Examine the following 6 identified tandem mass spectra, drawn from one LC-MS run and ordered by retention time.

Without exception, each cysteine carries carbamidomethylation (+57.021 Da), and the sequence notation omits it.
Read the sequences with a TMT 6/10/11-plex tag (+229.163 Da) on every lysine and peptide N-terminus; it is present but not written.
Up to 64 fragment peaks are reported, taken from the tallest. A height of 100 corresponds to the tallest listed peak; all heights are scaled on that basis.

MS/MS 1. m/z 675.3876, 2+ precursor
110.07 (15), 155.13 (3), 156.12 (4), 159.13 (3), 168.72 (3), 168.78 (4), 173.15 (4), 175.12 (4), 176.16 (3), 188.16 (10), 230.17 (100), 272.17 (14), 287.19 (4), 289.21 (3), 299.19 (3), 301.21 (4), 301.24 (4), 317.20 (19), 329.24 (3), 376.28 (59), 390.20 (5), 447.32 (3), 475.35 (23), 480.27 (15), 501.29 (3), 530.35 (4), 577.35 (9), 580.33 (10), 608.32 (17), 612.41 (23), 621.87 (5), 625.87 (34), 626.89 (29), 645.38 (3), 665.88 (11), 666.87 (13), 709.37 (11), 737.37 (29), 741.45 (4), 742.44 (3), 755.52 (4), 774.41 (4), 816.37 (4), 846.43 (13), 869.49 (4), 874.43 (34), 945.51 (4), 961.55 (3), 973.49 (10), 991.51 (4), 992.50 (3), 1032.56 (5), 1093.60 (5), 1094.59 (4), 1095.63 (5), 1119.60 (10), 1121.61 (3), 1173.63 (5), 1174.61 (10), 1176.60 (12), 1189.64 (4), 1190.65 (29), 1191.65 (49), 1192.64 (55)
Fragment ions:
- 376.28: y(1)
- 475.35: y(2)
- 612.41: y(3)
- 741.45: y(4)
- 869.49: y(5)
- 1032.56: y(6)
- 317.20: b(1)
- 480.27: b(2)
- 608.32: b(3)
- 737.37: b(4)
- 874.43: b(5)
- 973.49: b(6)
- 289.21: a(1)
- 580.33: a(3)
- 709.37: a(4)
- 846.43: a(5)
- 665.88: precursor-H2O++
- 110.07: Imm-H
- 230.17: cleaved tag
Rank 1: SYQEHVK picked at isotope +1 [0.99]
Cleavages seen: 6 of 6

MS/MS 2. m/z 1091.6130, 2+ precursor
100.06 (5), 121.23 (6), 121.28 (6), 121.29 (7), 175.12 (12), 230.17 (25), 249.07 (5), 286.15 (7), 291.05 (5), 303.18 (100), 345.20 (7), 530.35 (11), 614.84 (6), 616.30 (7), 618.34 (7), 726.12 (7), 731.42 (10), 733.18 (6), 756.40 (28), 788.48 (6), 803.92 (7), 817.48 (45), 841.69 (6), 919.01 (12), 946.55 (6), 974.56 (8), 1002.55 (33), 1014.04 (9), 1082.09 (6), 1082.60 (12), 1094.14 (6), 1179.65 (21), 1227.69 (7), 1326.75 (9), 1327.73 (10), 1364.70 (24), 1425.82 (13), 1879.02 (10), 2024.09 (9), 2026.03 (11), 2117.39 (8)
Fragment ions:
- 175.12: y(1)
- 303.18: y(2)
- 756.40: y(7)
- 1082.60: y(10)
- 1179.65: y(11)
- 919.01: y(15)++
- 345.20: b(1)
- 817.48: b(3)
- 1002.55: b(5)
- 1227.69: b(7)
- 1326.75: b(8)
- 1425.82: b(9)
- 1879.02: b(14)
- 286.15: y(2)-NH3
- 974.56: a(5)
- 1082.09: precursor-H2O++
- 230.17: cleaved tag
Rank 1: DKDGQPQVVPVAADQR picked at isotope +1 [0.99]
Cleavages seen: 9 of 15

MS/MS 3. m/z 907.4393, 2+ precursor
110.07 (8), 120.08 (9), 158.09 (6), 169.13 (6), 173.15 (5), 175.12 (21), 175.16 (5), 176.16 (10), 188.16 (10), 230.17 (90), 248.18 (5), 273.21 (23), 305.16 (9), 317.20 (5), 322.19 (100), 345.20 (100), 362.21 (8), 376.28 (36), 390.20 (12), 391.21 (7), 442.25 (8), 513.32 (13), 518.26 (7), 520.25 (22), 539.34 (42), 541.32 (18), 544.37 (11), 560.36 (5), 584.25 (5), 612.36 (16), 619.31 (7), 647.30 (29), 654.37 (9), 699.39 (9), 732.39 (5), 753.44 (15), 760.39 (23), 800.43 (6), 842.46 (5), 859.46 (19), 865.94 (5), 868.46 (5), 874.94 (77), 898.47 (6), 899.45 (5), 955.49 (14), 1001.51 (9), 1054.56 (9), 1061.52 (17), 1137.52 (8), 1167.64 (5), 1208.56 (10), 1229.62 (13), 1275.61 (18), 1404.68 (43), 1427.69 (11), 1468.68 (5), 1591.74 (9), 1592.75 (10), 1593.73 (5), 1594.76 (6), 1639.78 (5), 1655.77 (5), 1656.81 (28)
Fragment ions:
- 175.12: y(1)
- 322.19: y(2)
- 584.25: y(4)
- 1468.68: y(13)
- 345.20: b(1)
- 442.25: b(2)
- 541.32: b(3)
- 612.36: b(4)
- 699.39: b(5)
- 800.43: b(6)
- 1001.51: b(8)
- 1229.62: b(10)
- 158.09: y(1)-NH3
- 305.16: y(2)-NH3
- 520.25: y(4)-CH4SO
- 1137.52: y(10)-CH4SO
- 1208.56: y(11)-CH4SO
- 1404.68: y(13)-CH4SO
- 1427.69: b(12)-CH4SO
- 317.20: a(1)
- 513.32: a(3)
- 874.94: precursor-CH4SO++
- 120.08: Imm-F
- 230.17: cleaved tag
Rank 1: DPVASTSNLDM[+15.9949]DFR picked at isotope +1 [0.99]
Cleavages seen: 10 of 13

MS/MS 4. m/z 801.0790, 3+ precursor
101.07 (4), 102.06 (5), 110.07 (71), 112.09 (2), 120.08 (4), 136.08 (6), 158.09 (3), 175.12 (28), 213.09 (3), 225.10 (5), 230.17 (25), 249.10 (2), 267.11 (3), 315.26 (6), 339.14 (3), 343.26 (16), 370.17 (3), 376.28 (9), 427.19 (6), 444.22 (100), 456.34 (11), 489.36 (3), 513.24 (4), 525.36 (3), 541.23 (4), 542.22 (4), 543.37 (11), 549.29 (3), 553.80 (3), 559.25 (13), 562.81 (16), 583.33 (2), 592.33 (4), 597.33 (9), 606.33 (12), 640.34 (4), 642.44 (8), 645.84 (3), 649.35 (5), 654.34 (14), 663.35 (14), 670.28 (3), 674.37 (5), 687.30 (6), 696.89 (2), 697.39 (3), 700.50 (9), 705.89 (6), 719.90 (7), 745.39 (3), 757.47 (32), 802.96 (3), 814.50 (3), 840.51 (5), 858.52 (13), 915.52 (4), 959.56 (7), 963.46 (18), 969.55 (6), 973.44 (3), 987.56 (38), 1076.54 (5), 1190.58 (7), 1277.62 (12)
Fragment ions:
- 175.12: y(1)
- 444.22: y(4)
- 559.25: y(5)
- 687.30: y(6)
- 963.46: y(8)
- 1076.54: y(9)
- 1190.58: y(10)
- 1277.62: y(11)
- 973.44: y(17)++
- 343.26: b(1)
- 456.34: b(2)
- 543.37: b(3)
- 642.44: b(4)
- 757.47: b(5)
- 858.52: b(6)
- 987.56: b(7)
- 562.81: b(8)++
- 606.33: b(9)++
- 663.35: b(10)++
- 719.90: b(11)++
- 158.09: y(1)-NH3
- 370.17: y(3)-NH3
- 427.19: y(4)-NH3
- 541.23: y(5)-H2O
- 542.22: y(5)-NH3
- 670.28: y(6)-NH3
- 525.36: b(3)-H2O
- 840.51: b(6)-H2O
- 969.55: b(7)-H2O
- 553.80: b(8)-H2O++
- 597.33: b(9)-H2O++
- 654.34: b(10)-H2O++
- 315.26: a(1)
- 959.56: a(7)
- 213.09: int(PD)
- 225.10: int(HS)
- 249.10: int(EH-H2O)
- 267.11: int(EH)
- 101.07: Imm-Q
- 102.06: Imm-E
- 110.07: Imm-H
- 112.09: Imm-R-NH3
- 136.08: Imm-Y
- 230.17: cleaved tag
Rank 1: LISVDTEHSNIYLQN[+0.9840]GPDR [0.99]
Cleavages seen: 15 of 18

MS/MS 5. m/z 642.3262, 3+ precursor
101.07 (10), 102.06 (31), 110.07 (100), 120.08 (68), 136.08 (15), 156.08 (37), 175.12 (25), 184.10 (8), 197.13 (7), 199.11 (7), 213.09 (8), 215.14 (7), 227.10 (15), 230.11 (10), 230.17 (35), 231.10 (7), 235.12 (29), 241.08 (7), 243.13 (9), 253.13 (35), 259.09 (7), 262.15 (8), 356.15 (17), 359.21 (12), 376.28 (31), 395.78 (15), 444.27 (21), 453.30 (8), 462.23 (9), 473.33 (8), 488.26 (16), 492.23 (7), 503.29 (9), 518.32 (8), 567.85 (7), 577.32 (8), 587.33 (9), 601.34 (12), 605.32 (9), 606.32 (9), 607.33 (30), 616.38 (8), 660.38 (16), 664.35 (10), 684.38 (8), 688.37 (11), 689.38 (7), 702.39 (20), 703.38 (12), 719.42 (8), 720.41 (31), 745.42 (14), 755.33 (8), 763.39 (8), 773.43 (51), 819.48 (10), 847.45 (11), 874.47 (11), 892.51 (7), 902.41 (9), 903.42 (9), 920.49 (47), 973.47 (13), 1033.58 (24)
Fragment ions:
- 156.08: y(1)
- 253.13: y(2)
- 359.21: b(1)
- 488.26: b(2)
- 601.34: b(3)
- 702.39: b(4)
- 773.43: b(5)
- 920.49: b(6)
- 1033.58: b(7)
- 763.39: b(11)++
- 235.12: y(2)-H2O
- 684.38: b(4)-H2O
- 197.13: int(LT-H2O)
- 199.11: int(PE-CO)
- 215.14: int(LT)
- 227.10: int(PE)
- 231.10: int(EE-CO)
- 241.08: int(EE-H2O)
- 243.13: int(EL)
- 259.09: int(EE)
- 356.15: int(PEE)
- 102.06: Imm-E
- 110.07: Imm-H
- 120.08: Imm-F
- 230.17: cleaved tag
Rank 1: EELTAFLHPEEFPH [0.99]
Cleavages seen: 10 of 13

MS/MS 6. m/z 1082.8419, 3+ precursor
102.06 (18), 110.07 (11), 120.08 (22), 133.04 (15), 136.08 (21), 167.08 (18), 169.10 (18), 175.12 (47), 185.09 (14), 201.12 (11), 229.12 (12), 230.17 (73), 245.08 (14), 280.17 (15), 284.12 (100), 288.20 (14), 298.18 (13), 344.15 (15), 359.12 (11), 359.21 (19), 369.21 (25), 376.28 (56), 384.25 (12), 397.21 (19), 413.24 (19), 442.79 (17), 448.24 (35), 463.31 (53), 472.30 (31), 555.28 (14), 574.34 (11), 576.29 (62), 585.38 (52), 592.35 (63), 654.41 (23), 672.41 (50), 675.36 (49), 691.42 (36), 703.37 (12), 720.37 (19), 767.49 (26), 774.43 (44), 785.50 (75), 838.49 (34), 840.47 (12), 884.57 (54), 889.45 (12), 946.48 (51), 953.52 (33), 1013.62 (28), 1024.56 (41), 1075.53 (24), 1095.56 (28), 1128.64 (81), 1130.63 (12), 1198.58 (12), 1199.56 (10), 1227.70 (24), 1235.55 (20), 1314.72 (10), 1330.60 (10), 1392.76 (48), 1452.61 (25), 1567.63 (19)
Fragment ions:
- 175.12: y(1)
- 288.20: y(2)
- 448.24: y(3)
- 576.29: y(4)
- 675.36: y(5)
- 774.43: y(6)
- 889.45: y(7)
- 946.48: y(8)
- 1075.53: y(9)
- 1235.55: y(10)
- 1452.61: y(12)
- 1567.63: y(13)
- 359.21: b(1)
- 472.30: b(2)
- 585.38: b(3)
- 672.41: b(4)
- 785.50: b(5)
- 884.57: b(6)
- 1013.62: b(7)
- 1128.64: b(8)
- 1227.70: b(9)
- 654.41: b(4)-H2O
- 767.49: b(5)-H2O
- 201.12: int(IS)
- 229.12: int(VE)
- 245.08: int(ED)
- 344.15: int(VED)
- 102.06: Imm-E
- 133.04: Imm-C(cam)
- 136.08: Imm-Y
- 230.17: cleaved tag
Rank 1: ELISLVEDVSSNYDGCCEGDVVQCIR picked at isotope +1 [0.98]
Cleavages seen: 21 of 25

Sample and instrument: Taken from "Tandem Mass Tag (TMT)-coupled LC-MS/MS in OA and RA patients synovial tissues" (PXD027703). Sample from Homo sapiens. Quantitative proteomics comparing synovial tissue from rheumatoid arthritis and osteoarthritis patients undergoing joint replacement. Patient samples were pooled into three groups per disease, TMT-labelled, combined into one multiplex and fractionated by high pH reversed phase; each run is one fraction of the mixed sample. Digest: trypsin. Mass spectrometer: Q Exactive. Fragmentation method: HCD.